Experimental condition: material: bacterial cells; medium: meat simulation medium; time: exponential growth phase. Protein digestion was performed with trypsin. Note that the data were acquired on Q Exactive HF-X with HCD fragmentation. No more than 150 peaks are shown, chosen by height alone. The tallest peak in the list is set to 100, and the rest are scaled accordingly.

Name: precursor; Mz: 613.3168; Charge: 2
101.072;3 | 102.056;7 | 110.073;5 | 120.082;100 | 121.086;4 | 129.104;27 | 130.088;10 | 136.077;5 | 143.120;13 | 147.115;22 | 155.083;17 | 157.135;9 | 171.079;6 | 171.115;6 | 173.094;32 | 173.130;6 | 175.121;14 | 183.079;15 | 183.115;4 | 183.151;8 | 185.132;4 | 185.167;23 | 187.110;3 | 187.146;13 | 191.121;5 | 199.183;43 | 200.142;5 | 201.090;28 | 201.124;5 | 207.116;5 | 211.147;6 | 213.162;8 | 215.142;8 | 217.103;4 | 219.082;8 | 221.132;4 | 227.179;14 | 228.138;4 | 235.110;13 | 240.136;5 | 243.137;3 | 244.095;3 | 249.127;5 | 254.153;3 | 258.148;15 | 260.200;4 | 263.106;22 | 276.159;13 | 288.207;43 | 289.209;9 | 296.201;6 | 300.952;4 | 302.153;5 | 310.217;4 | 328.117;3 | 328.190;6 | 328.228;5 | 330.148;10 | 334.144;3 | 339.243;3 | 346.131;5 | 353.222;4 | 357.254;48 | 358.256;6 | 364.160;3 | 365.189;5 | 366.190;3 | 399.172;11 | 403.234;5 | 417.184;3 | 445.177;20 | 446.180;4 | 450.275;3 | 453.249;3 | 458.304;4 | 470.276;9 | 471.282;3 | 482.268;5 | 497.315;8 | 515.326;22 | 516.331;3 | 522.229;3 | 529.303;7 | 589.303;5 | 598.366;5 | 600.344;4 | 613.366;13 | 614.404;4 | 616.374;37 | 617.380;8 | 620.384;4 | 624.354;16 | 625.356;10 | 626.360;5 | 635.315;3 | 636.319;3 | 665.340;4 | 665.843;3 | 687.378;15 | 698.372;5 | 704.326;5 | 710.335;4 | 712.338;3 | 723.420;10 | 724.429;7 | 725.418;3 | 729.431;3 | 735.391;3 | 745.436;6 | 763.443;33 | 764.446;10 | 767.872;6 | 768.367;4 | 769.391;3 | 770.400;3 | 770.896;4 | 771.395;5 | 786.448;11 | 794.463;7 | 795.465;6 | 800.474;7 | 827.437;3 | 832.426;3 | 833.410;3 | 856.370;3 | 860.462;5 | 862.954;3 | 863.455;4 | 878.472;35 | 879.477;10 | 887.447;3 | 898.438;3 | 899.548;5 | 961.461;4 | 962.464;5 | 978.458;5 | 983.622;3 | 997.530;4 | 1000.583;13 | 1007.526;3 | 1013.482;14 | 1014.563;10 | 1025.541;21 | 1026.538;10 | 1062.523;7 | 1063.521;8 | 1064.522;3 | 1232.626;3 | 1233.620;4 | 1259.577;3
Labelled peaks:
- 147.115: y1+
- 260.200: y2+
- 357.254: y3+
- 458.304: y4+
- 515.326: y5+
- 616.374: y6+
- 763.443: y7+
- 878.472: y8+
- 1025.541: y9+
- 201.090: b2+
- 129.104: y1-H2O+
- 130.088: y1-NH3+
- 339.243: y3-H2O+
- 497.315: y5-H2O+
- 598.366: y6-H2O+
- 745.436: y7-H2O+
- 860.462: y8-H2O+
- 1007.526: y9-H2O+
- 183.079: b2-H2O+
- 330.148: b3-H2O+
- 445.177: b4-H2O+
- 102.056: a1+
- 173.094: a2+
- 183.151: internal-PI-CO
- 211.147: internal-PI
- 221.132: internal-FT-CO
- 235.110: internal-FD-CO
- 249.127: internal-FT
- 263.106: internal-FD
- 334.144: internal-AFD
- 120.082: F immonium
- 121.086: F immonium isotope
- 358.256: y3+ isotope
- 446.180: b4-H2O+ isotope
- 516.331: y5+ isotope
- 617.380: y6+ isotope
- 764.446: y7+ isotope
- 879.477: y8+ isotope
- 1026.538: y9+ isotope
Candidate: EAFDFTGTPIK (99%)
PTMs: none
Theoretical neutral mass: 1224.6027 Da
Error: +13.4 ppm
Share of listed intensity explained: 46%
Bonds covered: 9 of 10
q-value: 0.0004
Residues whose order the peaks leave open: E1-A2
Further peaks fit a co-eluting peptide: LITLVSAPEGVK (2+, m/z 613.88): b2+ 227.179, b3+ 328.228, y5+ 529.303, y6+ 600.344, y7+ 687.378, y8+ 786.448, y10+ 1000.583